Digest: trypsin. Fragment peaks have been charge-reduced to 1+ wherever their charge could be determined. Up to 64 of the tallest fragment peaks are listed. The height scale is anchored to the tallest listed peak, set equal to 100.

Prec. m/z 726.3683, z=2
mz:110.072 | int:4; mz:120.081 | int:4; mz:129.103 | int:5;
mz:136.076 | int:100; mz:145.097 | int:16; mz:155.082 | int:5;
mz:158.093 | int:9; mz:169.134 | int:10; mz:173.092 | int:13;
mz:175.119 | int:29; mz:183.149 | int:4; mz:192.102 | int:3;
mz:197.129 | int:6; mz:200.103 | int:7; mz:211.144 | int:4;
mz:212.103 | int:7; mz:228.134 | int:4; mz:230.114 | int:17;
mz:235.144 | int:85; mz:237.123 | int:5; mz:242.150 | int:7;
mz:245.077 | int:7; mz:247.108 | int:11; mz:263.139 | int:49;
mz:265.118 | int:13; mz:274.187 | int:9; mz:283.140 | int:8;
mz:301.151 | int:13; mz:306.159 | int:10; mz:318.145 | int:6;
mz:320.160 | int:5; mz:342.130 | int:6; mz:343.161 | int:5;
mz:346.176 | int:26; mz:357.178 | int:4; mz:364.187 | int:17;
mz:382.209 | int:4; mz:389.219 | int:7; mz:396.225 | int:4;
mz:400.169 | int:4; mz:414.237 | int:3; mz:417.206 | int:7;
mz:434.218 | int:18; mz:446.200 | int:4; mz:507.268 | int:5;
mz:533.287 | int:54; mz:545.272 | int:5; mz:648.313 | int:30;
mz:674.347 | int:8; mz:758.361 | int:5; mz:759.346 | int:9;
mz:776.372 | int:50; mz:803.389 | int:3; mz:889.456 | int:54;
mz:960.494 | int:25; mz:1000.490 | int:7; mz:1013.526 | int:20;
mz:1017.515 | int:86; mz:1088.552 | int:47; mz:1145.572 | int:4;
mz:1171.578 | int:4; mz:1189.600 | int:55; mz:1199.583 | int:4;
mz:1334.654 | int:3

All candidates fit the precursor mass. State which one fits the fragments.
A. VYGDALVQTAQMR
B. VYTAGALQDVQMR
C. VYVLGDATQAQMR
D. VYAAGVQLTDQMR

Candidate B: VYTAGALQDVQMR.

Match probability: 0.99
Explained peaks:
136.076: imm. Y
145.097: internal-TA-CO
155.082: internal-TA-H2O
158.093: y1-NH3
173.092: internal-TA
175.119: y1
200.103: internal-AGA
212.103: internal-TAG-H2O
228.134: internal-VQ
230.114: internal-TAG
235.144: a2
237.123: internal-YT-CO
242.150: internal-LQ
247.108: internal-YT-H2O
263.139: b2
265.118: internal-YT
301.151: internal-TAGA
306.159: y2
343.161: internal-QDV
346.176: b3-H2O
357.178: internal-LQD
364.187: b3
434.218: y3
533.287: y4
545.272: b6-H2O
648.313: y5
758.361: y6-H2O
759.346: y6-NH3
776.372: y6
889.456: y7
960.494: y8
1000.490: y9-NH3
1017.515: y9
1088.552: y10
1189.600: y11
1334.654: y12-H2O